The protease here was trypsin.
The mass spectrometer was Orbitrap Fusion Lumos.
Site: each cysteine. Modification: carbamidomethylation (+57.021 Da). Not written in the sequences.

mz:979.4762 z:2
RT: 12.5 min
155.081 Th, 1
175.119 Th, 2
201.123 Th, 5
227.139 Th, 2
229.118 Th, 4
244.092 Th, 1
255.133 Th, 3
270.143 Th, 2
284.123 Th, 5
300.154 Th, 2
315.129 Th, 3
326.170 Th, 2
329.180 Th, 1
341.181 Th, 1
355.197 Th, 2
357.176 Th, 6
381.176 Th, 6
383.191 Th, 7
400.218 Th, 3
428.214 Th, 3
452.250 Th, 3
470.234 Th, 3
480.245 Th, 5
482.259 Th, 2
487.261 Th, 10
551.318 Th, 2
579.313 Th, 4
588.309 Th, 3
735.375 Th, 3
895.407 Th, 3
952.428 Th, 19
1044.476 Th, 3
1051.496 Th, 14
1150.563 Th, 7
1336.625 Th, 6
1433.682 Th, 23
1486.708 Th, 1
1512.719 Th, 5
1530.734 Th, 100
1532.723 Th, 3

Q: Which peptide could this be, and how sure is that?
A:
#1 DLAGAPPGEVVGCFTPQSR	99%

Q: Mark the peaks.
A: 155.081 int. PG; 175.119 y1; 201.123 a2; 229.118 b2; 284.123 int. PGE; 300.154 b3; 329.180 a4; 357.176 b4; 381.176 int. PPGE; 383.191 int. PGEV; 400.218 a5; 428.214 b5; 470.234 y4-NH3; 480.245 int. PPGEV; 482.259 int. PGEVV; 487.261 y4; 579.313 int. PPGEVV; 588.309 y5; 735.375 y6; 895.407 y7; 952.428 y8; 1051.496 y9; 1150.563 y10; 1336.625 y12; 1433.682 y13; 1512.719 y14-H2O; 1530.734 y14

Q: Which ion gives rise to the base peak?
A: m/z 1530.734 is due to y14, that is, the last 14 residues (PPGEVVGCFTPQSR), charge 1+.

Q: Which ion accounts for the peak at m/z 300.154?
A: The peak at m/z 300.154 is b3: the first 3 residues (DLA), charge 1+.

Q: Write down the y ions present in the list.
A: y1, y4, y5, y6, y7, y8, y9, y10, y12, y13 and y14.